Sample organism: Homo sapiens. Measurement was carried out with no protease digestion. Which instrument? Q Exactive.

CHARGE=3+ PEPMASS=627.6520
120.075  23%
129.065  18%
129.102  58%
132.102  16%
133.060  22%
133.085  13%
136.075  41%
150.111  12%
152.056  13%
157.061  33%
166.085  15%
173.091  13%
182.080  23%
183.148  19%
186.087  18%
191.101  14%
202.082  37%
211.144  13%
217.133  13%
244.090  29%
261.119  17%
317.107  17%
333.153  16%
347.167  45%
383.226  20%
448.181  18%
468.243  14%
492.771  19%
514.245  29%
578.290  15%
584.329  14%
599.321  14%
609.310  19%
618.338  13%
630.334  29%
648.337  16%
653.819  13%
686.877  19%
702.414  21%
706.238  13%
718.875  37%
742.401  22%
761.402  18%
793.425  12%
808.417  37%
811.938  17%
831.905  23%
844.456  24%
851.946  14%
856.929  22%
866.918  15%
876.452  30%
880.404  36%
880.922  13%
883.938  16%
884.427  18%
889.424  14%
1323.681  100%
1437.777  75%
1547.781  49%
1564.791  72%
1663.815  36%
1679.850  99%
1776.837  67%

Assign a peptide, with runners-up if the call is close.
NSDQLSM[+15.9949]LRNKLFGQN - 0.99

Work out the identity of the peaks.
1323.681,y11
1679.850,y14
1564.791,y13
1547.781,y13-17
718.875,y12(2+)
202.082,b2
244.090,y2-17
831.905,y14-17(2+)
133.060,y1
448.181,y4-17
261.119,y2
317.107,b3
333.153,int FGQ
883.938,y15(2+)
578.290,y5
851.946,y15-64(2+)
653.819,y11-17(2+)